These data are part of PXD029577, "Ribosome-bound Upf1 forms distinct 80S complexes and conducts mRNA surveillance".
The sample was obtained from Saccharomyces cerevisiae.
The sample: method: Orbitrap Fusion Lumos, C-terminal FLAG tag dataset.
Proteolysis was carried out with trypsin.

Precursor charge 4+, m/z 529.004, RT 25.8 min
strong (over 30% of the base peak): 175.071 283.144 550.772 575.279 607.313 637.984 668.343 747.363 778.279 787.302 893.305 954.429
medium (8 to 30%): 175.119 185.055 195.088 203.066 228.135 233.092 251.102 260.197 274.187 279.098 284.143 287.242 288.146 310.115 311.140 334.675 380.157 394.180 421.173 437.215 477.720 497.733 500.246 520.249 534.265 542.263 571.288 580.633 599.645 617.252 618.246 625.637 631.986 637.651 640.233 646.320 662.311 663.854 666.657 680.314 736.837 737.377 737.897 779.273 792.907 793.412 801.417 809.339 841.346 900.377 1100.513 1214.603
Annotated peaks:
a(2)+: 175.07
b(2)-H2O+: 185.06
b(2)+: 203.07
y(2)+: 260.20
internal DGH: 310.12
y(8)++: 500.25
y(9)-NH3++: 542.26
y(9)++: 550.77
y(10)++: 607.31
y(16)+++: 637.65
y(16)+++ isotope: 637.98
b(6)+: 640.23
y(11)++: 663.85
y(17)+++: 666.66
b(13)++: 736.84
b(7)+: 787.30
y(13)-NH3++: 792.91
y(13)-NH3++ isotope: 793.41
y(13)++: 801.42
b(8)+: 900.38
Rank 1: DSDGHQFIITSDRDEHIK (0.99)
Mods: none; Chemical formula: C89H137N27O33; Calculated mass: 2111.9872 Da; Matched intensity: 37%; Bonds covered: 10 of 17; From protein: tRNA (guanine-N(7)-)-methyltransferase non-catalytic subunit TRM82 (TRM82, Q03774); Protein positions: 206-223; Species: Saccharomyces cerevisiae; Precursor neutral mass: 2111.987 Da; Residues the ladder does not order: D3-H5, S11-R13, D14-H16, I17-K18